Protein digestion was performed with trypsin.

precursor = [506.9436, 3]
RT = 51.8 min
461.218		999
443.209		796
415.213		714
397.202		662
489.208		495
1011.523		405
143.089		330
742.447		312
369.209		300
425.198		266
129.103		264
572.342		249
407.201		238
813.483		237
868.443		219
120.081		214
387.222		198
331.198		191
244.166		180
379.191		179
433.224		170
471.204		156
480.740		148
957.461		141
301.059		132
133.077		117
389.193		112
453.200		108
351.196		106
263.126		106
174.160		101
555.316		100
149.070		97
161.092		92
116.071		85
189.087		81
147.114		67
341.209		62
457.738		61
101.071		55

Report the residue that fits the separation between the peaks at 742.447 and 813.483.
The match is alanine (A): gap 71.036, residue mass 71.037.

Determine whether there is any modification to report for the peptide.
No modification to report.

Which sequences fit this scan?
STIFDAAAGIQLSPK
Conf.: 0.99

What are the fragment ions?
742.447 → y7
129.103 → y1-H2O
572.342 → y5
813.483 → y8
120.081 → Imm-F
331.198 → y3
244.166 → y2
555.316 → y5-NH3
161.092 → a2
189.087 → b2
147.114 → y1
101.071 → Imm-Q

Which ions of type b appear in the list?
b2.

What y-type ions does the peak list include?
y1, y2, y3, y5, y7 and y8.